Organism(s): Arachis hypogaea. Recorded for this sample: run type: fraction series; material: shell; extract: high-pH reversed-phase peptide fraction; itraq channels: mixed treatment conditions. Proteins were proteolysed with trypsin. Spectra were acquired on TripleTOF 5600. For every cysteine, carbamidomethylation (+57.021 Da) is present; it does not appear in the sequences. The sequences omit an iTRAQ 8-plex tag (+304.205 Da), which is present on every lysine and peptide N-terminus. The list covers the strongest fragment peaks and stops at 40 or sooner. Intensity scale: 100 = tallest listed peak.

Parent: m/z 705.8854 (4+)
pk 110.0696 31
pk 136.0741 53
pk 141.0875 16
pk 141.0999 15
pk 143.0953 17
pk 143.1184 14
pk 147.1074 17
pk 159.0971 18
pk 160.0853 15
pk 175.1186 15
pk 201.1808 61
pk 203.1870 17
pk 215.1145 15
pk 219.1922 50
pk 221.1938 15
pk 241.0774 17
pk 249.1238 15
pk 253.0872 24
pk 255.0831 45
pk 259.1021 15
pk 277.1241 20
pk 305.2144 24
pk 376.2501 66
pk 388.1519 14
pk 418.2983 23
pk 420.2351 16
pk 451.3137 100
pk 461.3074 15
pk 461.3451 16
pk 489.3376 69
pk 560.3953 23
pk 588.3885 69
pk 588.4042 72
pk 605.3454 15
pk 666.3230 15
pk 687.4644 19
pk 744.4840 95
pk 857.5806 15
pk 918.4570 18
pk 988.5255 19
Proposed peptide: ALVVGIQFEEVDLDHDDAVK
Confidence: 90%
Chemical formula: C112[13C]14H202N30[15N]2O40
Monoisotopic mass: 2819.5166 Da
Share of listed intensity explained: 45%
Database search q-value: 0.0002
Precursor neutral mass: 2819.512 Da
Residues whose order the peaks leave open: F8-D14, H15-V19
Annotation:
mz,ion
110.07,imm H
305.21,tag ion
376.25,b1
451.31,y1
461.35,a2
489.34,b2
588.40,b3
687.46,b4
744.48,b5
857.58,b6
918.46,y13++
988.53,y6